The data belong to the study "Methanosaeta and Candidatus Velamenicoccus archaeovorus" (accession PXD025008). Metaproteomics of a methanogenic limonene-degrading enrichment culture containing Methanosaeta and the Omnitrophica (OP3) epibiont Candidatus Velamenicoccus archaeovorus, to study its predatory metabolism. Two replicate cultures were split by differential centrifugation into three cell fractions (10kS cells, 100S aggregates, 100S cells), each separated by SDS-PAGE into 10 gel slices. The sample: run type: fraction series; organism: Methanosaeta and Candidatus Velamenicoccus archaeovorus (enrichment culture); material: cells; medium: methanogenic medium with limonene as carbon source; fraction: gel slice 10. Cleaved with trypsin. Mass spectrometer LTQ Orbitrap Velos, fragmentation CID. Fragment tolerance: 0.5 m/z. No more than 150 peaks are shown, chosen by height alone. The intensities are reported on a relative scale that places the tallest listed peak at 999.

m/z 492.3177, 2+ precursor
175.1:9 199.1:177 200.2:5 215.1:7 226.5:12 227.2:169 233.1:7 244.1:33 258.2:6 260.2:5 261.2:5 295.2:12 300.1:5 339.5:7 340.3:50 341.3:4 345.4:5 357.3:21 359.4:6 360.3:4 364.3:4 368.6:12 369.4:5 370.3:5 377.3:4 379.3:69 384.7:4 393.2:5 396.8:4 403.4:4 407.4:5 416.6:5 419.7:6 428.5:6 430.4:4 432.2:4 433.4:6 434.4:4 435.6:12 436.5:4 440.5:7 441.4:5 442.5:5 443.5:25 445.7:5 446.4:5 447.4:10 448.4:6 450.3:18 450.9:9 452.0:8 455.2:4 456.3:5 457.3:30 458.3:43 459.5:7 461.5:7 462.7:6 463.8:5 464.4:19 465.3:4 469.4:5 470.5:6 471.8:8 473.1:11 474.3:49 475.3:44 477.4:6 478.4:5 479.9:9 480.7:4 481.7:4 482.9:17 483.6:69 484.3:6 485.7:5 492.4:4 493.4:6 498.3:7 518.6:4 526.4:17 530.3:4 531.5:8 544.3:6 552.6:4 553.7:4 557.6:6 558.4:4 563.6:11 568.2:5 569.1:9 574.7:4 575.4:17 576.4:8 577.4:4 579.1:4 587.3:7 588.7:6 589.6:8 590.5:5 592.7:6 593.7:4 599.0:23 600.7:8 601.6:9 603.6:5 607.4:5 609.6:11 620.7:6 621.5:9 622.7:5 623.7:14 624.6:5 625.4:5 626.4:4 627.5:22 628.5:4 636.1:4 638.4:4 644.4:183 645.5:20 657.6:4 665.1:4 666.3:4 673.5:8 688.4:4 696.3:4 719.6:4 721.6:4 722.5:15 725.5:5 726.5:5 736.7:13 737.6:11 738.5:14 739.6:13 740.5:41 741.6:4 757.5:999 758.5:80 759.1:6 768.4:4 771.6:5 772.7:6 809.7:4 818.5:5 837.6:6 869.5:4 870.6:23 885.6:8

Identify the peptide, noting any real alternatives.
LILWTLPK
How sure: 99%

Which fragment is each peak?
y6 at 757.5 | y5 at 644.4 | a2 at 199.1 | b2 at 227.2 | y6 13C at 758.5 | y6++ at 379.3 | prec-H2O++ at 483.6 | y4 at 458.3 | b6 at 740.5 | y2 at 244.1 | y7 at 870.6 | b5 at 627.5 | y3 at 357.3 | y5 13C at 645.5 | y4 13C at 459.5 | b5 13C at 628.5 | b6 13C at 741.6